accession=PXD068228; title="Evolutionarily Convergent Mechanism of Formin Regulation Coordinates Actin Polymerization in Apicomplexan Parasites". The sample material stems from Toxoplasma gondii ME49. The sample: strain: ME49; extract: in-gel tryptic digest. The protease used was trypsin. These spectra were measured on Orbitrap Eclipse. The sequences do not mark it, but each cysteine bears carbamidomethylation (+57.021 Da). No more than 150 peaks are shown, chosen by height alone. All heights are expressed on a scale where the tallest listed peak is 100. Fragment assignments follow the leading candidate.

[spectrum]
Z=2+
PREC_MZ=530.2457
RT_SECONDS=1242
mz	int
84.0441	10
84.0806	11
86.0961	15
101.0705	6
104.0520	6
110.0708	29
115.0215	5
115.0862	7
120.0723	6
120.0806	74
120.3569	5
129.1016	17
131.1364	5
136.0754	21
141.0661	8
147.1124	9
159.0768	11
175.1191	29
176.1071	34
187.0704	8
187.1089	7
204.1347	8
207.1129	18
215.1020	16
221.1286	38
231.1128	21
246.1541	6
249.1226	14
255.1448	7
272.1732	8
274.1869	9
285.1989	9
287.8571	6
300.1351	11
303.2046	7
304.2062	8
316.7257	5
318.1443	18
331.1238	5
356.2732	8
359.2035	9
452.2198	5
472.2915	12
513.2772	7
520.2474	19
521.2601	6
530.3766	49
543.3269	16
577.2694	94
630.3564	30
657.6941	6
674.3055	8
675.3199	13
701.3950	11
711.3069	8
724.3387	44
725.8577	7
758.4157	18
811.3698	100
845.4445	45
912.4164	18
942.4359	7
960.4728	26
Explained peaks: 175.1191 = y1 | 520.2474 = y6 | 577.2694 = y7 | 724.3387 = y8 | 811.3698 = y9 | 912.4164 = y10 | 249.1226 = b2 | 231.1128 = b2-H2O | 318.1443 = b3-H2O | 221.1286 = a2 | 120.0806 = immonium F
First choice: FTSFGGGSGSR, very strong, 99%
Mods: none
Elemental formula: C45H66N14O16
Monoisotopic mass: 1058.4781 Da
Precursor mass error: -1.2 ppm
Bonds covered: 6 of 10
Protein's organism: Toxoplasma gondii
Observed mass: 1058.477 Da